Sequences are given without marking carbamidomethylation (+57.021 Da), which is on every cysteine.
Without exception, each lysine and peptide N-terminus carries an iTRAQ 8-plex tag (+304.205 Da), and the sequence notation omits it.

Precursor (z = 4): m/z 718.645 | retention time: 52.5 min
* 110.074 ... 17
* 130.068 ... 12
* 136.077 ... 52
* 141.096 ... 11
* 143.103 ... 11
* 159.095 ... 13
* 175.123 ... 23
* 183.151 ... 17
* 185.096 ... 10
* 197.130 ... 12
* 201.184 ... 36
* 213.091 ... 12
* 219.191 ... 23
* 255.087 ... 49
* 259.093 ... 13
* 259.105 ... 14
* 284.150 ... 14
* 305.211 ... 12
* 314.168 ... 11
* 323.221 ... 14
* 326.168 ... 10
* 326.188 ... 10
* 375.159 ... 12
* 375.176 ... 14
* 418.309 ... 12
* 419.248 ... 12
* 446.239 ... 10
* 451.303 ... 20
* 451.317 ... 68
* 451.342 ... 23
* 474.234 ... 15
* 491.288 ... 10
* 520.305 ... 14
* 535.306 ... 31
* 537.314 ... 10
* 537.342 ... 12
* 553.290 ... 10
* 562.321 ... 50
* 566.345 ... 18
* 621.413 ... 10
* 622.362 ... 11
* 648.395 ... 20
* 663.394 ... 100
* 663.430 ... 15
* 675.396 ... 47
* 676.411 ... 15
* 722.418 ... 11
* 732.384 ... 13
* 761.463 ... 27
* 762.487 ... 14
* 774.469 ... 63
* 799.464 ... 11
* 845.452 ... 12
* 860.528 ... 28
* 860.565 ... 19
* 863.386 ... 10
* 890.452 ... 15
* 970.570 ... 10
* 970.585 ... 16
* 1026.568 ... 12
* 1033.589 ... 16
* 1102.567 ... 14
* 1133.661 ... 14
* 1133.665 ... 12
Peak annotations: 451.317 y1 +K, 566.345 y2 +D, 663.394 y3 +P, 562.321 b3 +AAD, 675.396 b4 +L, 774.469 b5 +V, 970.585 b7-H2O, 1133.661 b8-H2O, 491.288 int(ITYL), 136.077 imm(Y), 305.211 intact tag
Likeliest peptide: AADLVITYLNSSSENNIVPDK (90%)
Formula: C112[13C]14H207N31[15N]2O42; Calculated mass: 2870.5487 Da; Matched intensity: 35%; Cleavages seen: 6 of 20; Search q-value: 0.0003; Residues the ladder does not order: A1-D3, I6-V18

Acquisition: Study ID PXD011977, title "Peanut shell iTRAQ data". Material from Arachis hypogaea was analysed. The sample: run type: fraction series; material: shell; extract: high-pH reversed-phase peptide fraction; itraq channels: mixed treatment conditions. Cleavage enzyme: trypsin. Acquisition was done on TripleTOF 5600.